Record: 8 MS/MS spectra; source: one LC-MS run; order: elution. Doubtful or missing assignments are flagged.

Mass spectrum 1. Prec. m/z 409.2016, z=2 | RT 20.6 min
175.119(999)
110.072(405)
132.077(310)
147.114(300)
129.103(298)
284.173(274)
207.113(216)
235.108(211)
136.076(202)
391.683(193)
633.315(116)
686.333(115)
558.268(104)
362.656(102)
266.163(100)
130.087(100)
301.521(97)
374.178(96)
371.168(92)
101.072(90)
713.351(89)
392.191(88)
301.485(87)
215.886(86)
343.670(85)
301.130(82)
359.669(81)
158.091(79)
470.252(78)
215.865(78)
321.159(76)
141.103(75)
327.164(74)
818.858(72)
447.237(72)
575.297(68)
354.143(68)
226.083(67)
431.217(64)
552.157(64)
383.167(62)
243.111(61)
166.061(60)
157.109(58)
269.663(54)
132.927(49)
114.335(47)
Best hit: none found

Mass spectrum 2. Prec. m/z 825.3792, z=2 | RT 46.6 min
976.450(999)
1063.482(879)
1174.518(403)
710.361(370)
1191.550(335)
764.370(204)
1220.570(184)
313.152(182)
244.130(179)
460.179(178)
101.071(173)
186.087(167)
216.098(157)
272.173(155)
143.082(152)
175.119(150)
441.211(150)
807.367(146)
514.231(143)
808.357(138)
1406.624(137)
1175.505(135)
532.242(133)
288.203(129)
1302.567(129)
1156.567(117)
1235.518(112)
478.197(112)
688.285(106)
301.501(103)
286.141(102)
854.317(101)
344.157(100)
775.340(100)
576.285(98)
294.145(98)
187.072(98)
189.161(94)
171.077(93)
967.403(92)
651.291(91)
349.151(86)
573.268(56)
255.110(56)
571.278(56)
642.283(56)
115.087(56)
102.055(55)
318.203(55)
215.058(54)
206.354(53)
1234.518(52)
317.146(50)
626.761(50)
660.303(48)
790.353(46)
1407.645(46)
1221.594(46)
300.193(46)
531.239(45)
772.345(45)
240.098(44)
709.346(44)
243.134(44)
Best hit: KDSDIDLDDESELR (55%)
Fragment annotation: 102.055 Imm-E, 175.119 y1, 244.130 b2, 288.203 y2, 313.152 b3-H2O, 651.291 y11-H2O++, 660.303 y11++, 976.450 y8, 1302.567 y11-NH3, 1406.624 y12

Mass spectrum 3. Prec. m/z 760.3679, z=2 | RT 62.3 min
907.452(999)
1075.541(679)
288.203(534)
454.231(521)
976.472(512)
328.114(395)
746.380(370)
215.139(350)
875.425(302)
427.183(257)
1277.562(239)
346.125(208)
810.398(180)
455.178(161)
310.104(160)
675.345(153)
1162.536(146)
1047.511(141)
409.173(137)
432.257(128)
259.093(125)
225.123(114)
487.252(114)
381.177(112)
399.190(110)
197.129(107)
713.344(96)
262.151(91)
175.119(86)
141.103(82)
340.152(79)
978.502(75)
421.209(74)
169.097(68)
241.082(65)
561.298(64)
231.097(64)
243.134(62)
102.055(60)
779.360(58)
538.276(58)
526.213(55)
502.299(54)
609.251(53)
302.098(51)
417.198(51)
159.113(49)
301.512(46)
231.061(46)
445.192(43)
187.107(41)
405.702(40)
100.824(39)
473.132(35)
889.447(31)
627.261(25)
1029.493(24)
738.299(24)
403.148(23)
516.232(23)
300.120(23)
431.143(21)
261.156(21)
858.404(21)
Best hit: EESVPAPPPEPENK (99%)
PTMs: none; Bonds covered: 8 of 13; Taxon: Gallus gallus; Stretches of unproven order: P5-A6, P9-E10, P11-E12, N13-K14
Fragment annotation: 102.055 a1, 141.103 int. PA-CO, 159.113 int. SV-CO, 169.097 int. PA, 187.107 int. SV, 197.129 int. VP, 231.097 a2, 241.082 b2-H2O, 259.093 b2, 261.156 y2, 328.114 b3-H2O, 346.125 b3, 405.702 y7++, 417.198 a4, 421.209 int. PPPE, 427.183 b4-H2O, 445.192 b4, 454.231 y8++, 487.252 y4, 538.276 y10++, 713.344 y6, 810.398 y7, 889.447 y8-H2O, 907.452 y8, 1075.541 y10
Looks chimeric with: ELDDATEANEGLSR [z=2] - 175.119 y1, 243.134 b2, 262.151 y2, 432.257 y4, 561.298 y5, 675.345 y6, 746.380 y7, 875.425 y8, 976.472 y9, 1047.511 y10, 1162.536 y11, 1277.562 y12

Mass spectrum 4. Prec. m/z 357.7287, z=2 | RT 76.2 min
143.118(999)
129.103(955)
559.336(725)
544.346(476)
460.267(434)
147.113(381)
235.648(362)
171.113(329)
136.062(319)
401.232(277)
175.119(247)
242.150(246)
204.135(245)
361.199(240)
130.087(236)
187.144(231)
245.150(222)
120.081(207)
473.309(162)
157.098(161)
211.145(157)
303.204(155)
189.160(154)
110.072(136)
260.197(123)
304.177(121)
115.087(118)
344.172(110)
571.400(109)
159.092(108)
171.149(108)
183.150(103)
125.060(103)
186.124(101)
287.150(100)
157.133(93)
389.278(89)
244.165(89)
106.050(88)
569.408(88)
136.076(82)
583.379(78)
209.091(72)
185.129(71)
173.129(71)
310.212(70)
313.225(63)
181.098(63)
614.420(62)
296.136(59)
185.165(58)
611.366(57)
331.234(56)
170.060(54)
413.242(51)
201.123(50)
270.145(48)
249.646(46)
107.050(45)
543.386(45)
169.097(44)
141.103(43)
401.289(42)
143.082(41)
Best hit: GLAGLVGK (70%)
Fragment annotation: 129.103 y1-H2O, 130.087 y1-NH3, 143.118 a2, 147.113 y1, 171.113 b2, 186.124 y2-H2O, 204.135 y2, 242.150 b3, 303.204 y3, 473.309 y5, 544.346 y6

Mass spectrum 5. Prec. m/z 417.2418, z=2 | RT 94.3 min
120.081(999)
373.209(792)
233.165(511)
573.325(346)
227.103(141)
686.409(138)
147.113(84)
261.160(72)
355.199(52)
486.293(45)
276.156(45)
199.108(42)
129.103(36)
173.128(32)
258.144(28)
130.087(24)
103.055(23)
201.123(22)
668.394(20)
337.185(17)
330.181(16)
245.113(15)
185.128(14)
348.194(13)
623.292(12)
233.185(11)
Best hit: FLSLPEK (95%)
PTMs: none; Bonds covered: 6 of 6; Stretches of unproven order: none
Fragment annotation: 120.081 Imm-F, 129.103 y1-H2O, 130.087 y1-NH3, 147.113 y1, 173.128 int. LS-CO, 199.108 int. PE-CO, 201.123 int. LS, 227.103 int. PE, 233.165 a2, 258.144 y2-H2O, 261.160 b2, 276.156 y2, 330.181 b3-H2O, 348.194 b3, 355.199 y3-H2O, 373.209 y3, 486.293 y4, 573.325 y5, 668.394 y6-H2O, 686.409 y6

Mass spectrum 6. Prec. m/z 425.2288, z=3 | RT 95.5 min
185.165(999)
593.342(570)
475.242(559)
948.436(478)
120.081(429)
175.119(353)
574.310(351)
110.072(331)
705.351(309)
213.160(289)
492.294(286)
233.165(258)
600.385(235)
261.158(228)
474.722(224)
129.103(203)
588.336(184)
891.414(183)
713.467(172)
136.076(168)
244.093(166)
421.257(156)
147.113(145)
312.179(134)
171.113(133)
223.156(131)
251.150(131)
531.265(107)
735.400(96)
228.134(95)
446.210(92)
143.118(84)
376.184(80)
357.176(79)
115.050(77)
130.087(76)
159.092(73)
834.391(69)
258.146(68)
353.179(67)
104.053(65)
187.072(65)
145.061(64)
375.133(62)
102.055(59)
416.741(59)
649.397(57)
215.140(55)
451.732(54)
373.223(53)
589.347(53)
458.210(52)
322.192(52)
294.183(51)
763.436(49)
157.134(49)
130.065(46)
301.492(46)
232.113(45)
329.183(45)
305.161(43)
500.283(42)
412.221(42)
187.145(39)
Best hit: LVLGGEMVYHR (99%)
PTMs: none; Bonds covered: 9 of 10; Taxon: Gallus gallus; Stretches of unproven order: L1-V2
Fragment annotation: 102.055 Imm-E, 104.053 Imm-M, 110.072 Imm-H, 115.050 int. GG, 136.076 Imm-Y, 143.118 int. LG-CO, 171.113 int. LG, 175.119 y1, 185.165 a2, 187.072 int. GE, 213.160 b2, 228.134 int. LGG, 244.093 int. GGE, 312.179 y2, 353.179 y5++, 357.176 int. LGGE, 375.133 int. GGEM, 446.210 y7++, 458.210 y3-NH3, 474.722 y8++, 475.242 y3, 531.265 y9++, 574.310 y4, 705.351 y5, 834.391 y6, 891.414 y7, 948.436 y8

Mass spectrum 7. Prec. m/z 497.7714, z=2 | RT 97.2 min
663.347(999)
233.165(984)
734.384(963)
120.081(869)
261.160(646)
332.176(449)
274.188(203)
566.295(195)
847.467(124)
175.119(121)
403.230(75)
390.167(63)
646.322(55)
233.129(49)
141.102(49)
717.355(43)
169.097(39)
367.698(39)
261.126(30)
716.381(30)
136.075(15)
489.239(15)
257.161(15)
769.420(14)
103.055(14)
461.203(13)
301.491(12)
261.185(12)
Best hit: FLAPYEVR (99%)
PTMs: none; Bonds covered: 7 of 7; Stretches of unproven order: none
Fragment annotation: 120.081 Imm-F, 136.075 Imm-Y, 141.102 int. AP-CO, 169.097 int. AP, 175.119 y1, 233.129 int. PY-CO, 233.165 a2, 257.161 y2-NH3, 261.126 int. PY, 261.160 b2, 274.188 y2, 332.176 y5++, 367.698 y6++, 390.167 int. PYE, 403.230 y3, 461.203 int. APYE, 566.295 y4, 646.322 y5-NH3, 663.347 y5, 717.355 y6-NH3, 734.384 y6, 847.467 y7

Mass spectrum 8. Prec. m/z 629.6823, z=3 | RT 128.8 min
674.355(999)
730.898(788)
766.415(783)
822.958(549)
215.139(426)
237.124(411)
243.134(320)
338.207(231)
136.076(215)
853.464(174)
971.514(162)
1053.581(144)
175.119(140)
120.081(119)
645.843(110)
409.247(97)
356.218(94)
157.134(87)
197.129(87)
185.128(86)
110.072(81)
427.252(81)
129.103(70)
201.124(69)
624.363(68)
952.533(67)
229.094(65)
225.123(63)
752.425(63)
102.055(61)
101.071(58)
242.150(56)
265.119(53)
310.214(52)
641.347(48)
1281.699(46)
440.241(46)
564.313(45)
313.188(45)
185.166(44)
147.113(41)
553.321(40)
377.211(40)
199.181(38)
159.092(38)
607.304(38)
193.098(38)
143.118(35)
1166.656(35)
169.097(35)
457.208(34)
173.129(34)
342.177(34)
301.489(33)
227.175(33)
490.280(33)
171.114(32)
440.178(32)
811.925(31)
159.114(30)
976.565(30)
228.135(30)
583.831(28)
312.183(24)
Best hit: ELLALGYRPGPITETTR (99%)
PTMs: none; Bonds covered: 10 of 16; Taxon: Gallus gallus; Stretches of unproven order: E1-L2, P9-I12, T13-E14
Fragment annotation: 102.055 a1, 136.076 Imm-Y, 143.118 int. LG-CO, 157.134 int. LA-CO, 171.114 int. LG, 175.119 y1, 185.128 int. LA, 199.181 int. LL-CO, 215.139 a2, 225.123 b2-H2O, 227.175 int. LL, 242.150 int. ALG, 243.134 b2, 338.207 b3-H2O, 356.218 b3, 377.211 y3, 409.247 b4-H2O, 427.252 b4, 490.280 int. LGYR, 564.313 y10++, 607.304 y5, 645.843 y11++, 674.355 y12++, 730.898 y13++, 766.415 y14++, 822.958 y15++, 971.514 y9, 1053.581 b10-NH3

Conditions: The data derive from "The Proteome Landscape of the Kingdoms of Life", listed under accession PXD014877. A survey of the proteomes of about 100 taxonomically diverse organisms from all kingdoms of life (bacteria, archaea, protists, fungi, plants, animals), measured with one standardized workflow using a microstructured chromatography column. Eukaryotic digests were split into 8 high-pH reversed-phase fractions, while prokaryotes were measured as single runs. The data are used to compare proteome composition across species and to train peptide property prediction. Sample details: organism: Gallus gallus; fraction: high-pH fraction 7. Digestion of the proteins employed trypsin. Instrument: Q Exactive; fragmentation: HCD.